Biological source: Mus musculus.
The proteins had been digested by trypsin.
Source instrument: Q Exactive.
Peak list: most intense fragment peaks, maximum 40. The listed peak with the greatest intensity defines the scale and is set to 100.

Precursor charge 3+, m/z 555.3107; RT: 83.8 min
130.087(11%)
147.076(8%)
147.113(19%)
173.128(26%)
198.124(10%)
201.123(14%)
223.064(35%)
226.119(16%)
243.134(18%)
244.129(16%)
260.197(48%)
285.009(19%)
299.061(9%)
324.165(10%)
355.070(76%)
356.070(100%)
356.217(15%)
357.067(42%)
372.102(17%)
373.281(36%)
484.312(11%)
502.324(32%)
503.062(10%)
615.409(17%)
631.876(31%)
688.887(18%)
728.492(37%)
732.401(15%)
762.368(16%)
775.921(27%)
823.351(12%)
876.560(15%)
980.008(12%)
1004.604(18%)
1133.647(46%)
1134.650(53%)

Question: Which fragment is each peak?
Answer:
- y9 isotope, 1134.650
- y2, 260.197
- y9, 1133.647
- y6, 728.492
- y3, 373.281
- y4, 502.324
- y13 2+, 775.921
- a2, 173.128
- y1, 147.113
- LE internal, 243.134
- y8, 1004.604
- y11 2+, 688.887
- y5, 615.409
- N[Deamidated]K internal, 244.129
- ILE internal, 356.217
- y12 2+, 732.401
- b2, 201.123
- y1-NH3, 130.087
- y4-H2O, 484.312

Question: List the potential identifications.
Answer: LSSN[Deamidated]KEEFILEILK - 0.95

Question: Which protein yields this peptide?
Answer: Titin (Ttn, A2ASS6), residues 34689 to 34702.

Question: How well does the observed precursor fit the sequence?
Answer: Calculated m/z 555.3099 implies an error of +1.4 ppm.

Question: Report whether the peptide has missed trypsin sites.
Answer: Yes, 1; the enzyme did not cut after K5.